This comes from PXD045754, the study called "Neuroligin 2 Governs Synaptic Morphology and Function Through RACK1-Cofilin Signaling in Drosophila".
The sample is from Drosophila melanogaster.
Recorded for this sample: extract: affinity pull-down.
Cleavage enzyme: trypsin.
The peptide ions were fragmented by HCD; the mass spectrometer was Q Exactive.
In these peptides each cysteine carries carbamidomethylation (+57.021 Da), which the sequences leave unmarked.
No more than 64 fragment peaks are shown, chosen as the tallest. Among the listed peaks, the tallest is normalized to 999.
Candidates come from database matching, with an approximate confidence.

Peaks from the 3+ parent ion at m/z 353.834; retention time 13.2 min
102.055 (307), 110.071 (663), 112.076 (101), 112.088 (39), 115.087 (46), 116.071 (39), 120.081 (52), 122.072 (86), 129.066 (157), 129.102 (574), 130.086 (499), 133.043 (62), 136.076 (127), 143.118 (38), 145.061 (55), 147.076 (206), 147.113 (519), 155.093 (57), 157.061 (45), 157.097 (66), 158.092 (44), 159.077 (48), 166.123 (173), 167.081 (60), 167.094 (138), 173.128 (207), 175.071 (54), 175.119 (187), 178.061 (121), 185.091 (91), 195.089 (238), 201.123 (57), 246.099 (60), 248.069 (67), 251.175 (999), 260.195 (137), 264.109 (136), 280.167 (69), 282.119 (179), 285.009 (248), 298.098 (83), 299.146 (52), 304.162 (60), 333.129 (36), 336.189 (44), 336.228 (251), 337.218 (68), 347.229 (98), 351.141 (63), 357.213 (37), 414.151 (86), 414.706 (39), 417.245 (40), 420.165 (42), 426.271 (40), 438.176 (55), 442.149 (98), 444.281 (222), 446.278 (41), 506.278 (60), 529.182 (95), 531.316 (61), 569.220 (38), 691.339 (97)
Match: SSGHCSPSLK
Confidence: firm
Close rivals: none in contention
Theoretical neutral mass: 1058.4815 Da; Explained intensity: 44%; Precursor neutral mass: 1058.480 Da; Order taken from the database: none
Labelled peaks:
- Imm-H, 110.071
- y1-H2O, 129.102
- y1, 147.113
- y1-NH3, 130.086
- y4, 444.281
- a2, 147.076
- internal-SGH, 282.119
- y2, 260.195
- internal-SGH-H2O, 264.109
- internal-SGHC, 442.149
- y3, 347.229
- y6, 691.339
- b5, 529.182
- b4-H2O, 351.141
- Imm-C(cam), 133.043
- y5, 531.316
- b2, 175.071
- b2-H2O, 157.061
- y4-H2O, 426.271
- y7++, 414.706